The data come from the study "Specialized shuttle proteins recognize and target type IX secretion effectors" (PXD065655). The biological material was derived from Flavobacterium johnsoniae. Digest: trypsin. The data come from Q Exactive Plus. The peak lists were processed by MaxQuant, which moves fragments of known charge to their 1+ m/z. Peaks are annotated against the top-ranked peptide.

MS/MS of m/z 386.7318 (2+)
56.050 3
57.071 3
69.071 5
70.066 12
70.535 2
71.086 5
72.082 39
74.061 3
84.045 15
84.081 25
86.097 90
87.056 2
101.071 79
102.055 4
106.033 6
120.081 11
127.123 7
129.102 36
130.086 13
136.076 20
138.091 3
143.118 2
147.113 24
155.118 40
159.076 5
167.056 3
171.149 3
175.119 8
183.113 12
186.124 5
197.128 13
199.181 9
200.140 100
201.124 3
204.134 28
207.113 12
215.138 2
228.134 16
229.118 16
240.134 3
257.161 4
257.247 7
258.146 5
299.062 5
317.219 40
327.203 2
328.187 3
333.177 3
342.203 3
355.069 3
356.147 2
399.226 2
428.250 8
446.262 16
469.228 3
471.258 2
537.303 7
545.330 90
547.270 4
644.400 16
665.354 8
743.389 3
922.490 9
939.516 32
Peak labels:
147.113  y(1)+
204.134  y(2)+
317.219  y(3)+
446.262  y(4)+
545.330  y(5)+
644.400  y(6)+
228.134  b(2)+
327.203  b(3)+
129.102  y(1)-H2O+
130.086  y(1)-NH3+
186.124  y(2)-H2O+
428.250  y(4)-H2O+
101.071  a(1)+
200.140  a(2)+
201.124  internal VE-CO
229.118  internal VE
328.187  internal VVE
342.203  internal VEL
399.226  internal VELG
72.082  immonium V
84.045  immonium E-H2O
84.081  immonium K-NH3
86.097  immonium L/I
102.055  immonium E
What it could be: {"[Carbamidomethyl]-AVVELGK": "probable, 85%"}
PTMs: carbamidomethylation on the N-terminus | Formula: C34H61N9O11 | Monoisotopic mass: 771.4491 Da | Error: -0.0 ppm | Explained intensity: 70% | Cleavages seen: 6 of 6 | Precursor neutral mass: 771.449 Da | Order not fixed by the main ion series: none